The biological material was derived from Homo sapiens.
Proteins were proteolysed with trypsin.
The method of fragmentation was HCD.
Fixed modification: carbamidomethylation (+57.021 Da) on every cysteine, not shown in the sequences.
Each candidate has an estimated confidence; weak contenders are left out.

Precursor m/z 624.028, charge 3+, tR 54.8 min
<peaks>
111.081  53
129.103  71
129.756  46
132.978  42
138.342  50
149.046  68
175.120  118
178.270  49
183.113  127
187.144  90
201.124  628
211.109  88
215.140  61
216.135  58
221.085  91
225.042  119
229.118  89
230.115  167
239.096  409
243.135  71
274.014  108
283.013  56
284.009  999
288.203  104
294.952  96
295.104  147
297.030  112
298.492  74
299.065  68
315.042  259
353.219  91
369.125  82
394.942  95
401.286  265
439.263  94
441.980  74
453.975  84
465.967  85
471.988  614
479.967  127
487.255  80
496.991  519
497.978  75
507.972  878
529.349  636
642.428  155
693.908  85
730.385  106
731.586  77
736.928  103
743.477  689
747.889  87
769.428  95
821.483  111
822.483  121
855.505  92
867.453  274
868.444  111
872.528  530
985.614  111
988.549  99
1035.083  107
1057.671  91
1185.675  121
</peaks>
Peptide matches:
1) EVGISKAEALETLQIIR - confident
PTMs: none
Monoisotopic mass: 1869.0571 Da
Bond coverage: 10 of 16
Source protein: DNA repair protein RAD51 homolog 3 (RAD51C, O43502)
Precursor neutral mass: 1869.062 Da
Order taken from the database: E1-V2, G3-A7, E8-A9
Matched peaks: y_1 at 175.120 | a_2 at 201.124 | b_2-H2O at 211.109 | b_2 at 229.118 | y_2 at 288.203 | y_3 at 401.286 | y_4 at 529.349 | y_5 at 642.428 | y_6 at 743.477 | y_15^2 at 821.483 | y_7-NH3 at 855.505 | b_9-H2O at 867.453 | b_9-NH3 at 868.444 | y_7 at 872.528 | y_8 at 985.614 | y_10 at 1185.675